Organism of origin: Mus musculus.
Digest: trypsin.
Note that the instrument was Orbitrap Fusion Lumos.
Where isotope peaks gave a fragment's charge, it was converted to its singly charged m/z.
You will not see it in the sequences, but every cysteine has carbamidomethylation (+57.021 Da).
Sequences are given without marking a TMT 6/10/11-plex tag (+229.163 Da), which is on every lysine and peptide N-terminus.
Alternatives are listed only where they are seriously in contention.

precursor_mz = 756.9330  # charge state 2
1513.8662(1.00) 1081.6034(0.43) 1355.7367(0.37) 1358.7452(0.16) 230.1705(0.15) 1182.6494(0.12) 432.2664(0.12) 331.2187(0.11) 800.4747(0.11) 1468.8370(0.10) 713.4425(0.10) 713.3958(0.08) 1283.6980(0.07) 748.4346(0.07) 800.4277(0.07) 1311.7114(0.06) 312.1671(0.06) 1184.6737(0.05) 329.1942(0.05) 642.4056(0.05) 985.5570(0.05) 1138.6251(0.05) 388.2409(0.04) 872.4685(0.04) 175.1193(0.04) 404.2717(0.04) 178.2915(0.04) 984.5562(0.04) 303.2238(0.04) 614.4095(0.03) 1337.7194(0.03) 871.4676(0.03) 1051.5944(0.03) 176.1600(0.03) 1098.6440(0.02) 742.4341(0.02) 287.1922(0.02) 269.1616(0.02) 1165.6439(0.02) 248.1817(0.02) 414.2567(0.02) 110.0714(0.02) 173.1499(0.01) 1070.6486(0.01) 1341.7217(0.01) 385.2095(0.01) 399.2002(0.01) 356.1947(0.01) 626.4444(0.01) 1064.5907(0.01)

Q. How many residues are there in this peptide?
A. 13 amino acid residues.

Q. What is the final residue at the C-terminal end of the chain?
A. It is arginine (R).

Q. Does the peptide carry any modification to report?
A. No, none.

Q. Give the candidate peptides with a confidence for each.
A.
  TTPLASPSLSPGR	confident

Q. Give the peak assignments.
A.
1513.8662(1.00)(none) 1081.6034(0.43)(y11) 1355.7367(0.37)(none) 1358.7452(0.16)(none) 230.1705(0.15)(tag ion) 1182.6494(0.12)(y12) 432.2664(0.12)(b2) 331.2187(0.11)(b1) 800.4747(0.11)(b6) 1468.8370(0.10)(none) 713.4425(0.10)(b5) 713.3958(0.08)(y7) 1283.6980(0.07)(none) 748.4346(0.07)(none) 800.4277(0.07)(y8) 1311.7114(0.06)(none) 312.1671(0.06)(y3-NH3) 1184.6737(0.05)(b10) 329.1942(0.05)(y3) 642.4056(0.05)(b4) 985.5570(0.05)(none) 1138.6251(0.05)(none) 388.2409(0.04)(none) 872.4685(0.04)(none) 175.1193(0.04)(y1) 404.2717(0.04)(a2) 178.2915(0.04)(none) 984.5562(0.04)(b8) 303.2238(0.04)(a1) 614.4095(0.03)(a4) 1337.7194(0.03)(none) 871.4676(0.03)(y9) 1051.5944(0.03)(none) 176.1600(0.03)(none) 1098.6440(0.02)(none) 742.4341(0.02)(none) 287.1922(0.02)(none) 269.1616(0.02)(none) 1165.6439(0.02)(none) 248.1817(0.02)(none) 414.2567(0.02)(b2-H2O) 110.0714(0.02)(none) 173.1499(0.01)(none) 1070.6486(0.01)(none) 1341.7217(0.01)(none) 385.2095(0.01)(SPSL internal) 399.2002(0.01)(y4-NH3) 356.1947(0.01)(none) 626.4444(0.01)(none) 1064.5907(0.01)(none)